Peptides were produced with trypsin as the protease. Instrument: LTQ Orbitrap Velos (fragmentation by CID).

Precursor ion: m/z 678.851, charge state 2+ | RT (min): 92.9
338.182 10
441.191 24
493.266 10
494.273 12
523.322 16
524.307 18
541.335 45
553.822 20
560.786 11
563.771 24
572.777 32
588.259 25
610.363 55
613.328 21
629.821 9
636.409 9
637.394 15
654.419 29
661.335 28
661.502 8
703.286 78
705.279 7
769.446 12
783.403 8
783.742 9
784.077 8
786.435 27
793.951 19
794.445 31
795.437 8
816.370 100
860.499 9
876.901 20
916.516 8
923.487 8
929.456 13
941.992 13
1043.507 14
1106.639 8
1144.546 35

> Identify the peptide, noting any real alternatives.
* VLTNLIDFCYR [high]

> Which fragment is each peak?
338.182 is y2; 441.191 is y3; 523.322 is b5-H2O; 524.307 is b5-NH3; 541.335 is b5; 563.771 is y9-H2O++; 572.777 is y9++; 588.259 is y4; 636.409 is b6-H2O; 637.394 is b6-NH3; 654.419 is b6; 703.286 is y5; 769.446 is b7; 816.370 is y6; 916.516 is b8; 929.456 is y7; 1043.507 is y8; 1144.546 is y9